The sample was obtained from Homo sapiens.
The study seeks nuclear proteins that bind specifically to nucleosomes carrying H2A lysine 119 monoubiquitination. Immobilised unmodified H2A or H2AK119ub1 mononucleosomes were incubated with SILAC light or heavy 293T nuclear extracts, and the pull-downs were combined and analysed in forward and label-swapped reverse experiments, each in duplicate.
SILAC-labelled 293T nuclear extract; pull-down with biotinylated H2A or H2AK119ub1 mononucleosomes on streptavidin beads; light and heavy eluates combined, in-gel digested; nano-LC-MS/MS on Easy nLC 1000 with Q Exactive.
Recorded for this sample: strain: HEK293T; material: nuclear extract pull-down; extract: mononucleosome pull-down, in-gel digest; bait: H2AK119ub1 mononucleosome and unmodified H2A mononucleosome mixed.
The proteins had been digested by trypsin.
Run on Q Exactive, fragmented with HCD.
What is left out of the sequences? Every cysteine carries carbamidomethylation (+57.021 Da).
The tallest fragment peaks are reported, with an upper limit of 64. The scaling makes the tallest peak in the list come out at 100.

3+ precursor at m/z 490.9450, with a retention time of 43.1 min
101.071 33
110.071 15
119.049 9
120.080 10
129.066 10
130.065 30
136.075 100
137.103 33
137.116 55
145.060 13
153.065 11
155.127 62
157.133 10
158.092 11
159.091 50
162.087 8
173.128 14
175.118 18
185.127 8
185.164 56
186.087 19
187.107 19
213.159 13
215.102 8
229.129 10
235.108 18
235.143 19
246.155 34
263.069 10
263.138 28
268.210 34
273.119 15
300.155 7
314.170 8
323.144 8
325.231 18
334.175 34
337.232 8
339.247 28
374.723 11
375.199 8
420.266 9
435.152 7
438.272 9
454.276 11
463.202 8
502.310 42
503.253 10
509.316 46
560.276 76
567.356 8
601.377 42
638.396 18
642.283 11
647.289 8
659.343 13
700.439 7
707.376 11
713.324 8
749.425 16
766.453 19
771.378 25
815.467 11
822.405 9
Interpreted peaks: 155.13 is y1 +K(+8.01), 268.21 is y2 +L, 339.25 is y3 +A, 502.31 is y4 +Y, 601.38 is y5 +V, 700.44 is y6 +V, 815.47 is y7 +D, 337.23 is b3 +K(+8.01)TV, 509.32 is b5 +TA, 771.38 is b7 +M(+15.99)D, 137.12 is y1-H2O, 659.34 is y12-NH3^2, 420.27 is b4-H2O, 246.16 is b5-H2O^2, 707.38 is b7-CH4SO, 314.17 is int(DVV), 334.18 is int(VYA), 435.15 is int(TAM(+15.99)D), 136.08 is imm. Y
Proposed peptide: K(+8.01)TVTAM(+15.99)DVVYALK(+8.01) (confidence 99%)
Molecular formula: C53[13C]12H111N11[15N]4O20S | Theoretical neutral mass: 1469.8135 Da | Explained intensity: 43% | Backbone bonds with an ion: 9 of 12 | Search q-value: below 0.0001 | Organism: Homo sapiens | Observed mass: 1469.813 Da | Order not shown by the fragments: K1-V3, T4-A5